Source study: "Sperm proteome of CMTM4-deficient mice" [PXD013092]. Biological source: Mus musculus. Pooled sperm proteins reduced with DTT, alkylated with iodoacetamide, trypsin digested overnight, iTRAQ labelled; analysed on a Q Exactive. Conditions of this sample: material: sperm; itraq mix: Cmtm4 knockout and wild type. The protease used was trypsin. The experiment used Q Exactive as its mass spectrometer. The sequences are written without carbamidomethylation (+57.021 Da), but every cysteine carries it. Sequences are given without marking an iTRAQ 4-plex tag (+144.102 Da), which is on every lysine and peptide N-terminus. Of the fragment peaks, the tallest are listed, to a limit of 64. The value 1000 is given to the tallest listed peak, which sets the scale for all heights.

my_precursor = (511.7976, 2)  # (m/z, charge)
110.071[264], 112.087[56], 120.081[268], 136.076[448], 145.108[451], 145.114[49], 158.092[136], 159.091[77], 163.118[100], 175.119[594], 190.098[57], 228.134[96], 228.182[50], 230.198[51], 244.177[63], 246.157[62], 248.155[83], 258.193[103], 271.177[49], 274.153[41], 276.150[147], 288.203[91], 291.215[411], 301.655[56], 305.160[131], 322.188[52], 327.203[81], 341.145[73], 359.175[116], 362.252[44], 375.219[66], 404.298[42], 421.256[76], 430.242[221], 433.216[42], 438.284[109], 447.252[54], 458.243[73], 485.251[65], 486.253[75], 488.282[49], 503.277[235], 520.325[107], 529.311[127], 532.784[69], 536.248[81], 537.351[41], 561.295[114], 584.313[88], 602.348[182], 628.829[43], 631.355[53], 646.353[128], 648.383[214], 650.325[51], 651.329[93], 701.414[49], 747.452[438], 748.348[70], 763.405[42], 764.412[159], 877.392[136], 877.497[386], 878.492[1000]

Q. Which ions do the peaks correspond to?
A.
imm R-NH3 112.087
imm F 120.081
cleaved tag 145.108
y1-NH3 158.092
y1 175.119
a1 248.155
b1 276.150
y2-NH3 305.160
y2 322.188
VQV internal 327.203
b2 375.219
y3 421.256
b3-NH3 486.253
b3 503.277
y4 520.325
b4 602.348
y5-NH3 631.355
y5 648.383
b5 701.414
y6 747.452

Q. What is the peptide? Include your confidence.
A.
#1 MVQVVFR, probability 99%

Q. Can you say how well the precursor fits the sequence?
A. By calculation the m/z is 511.8005, which means an error of -5.7 ppm.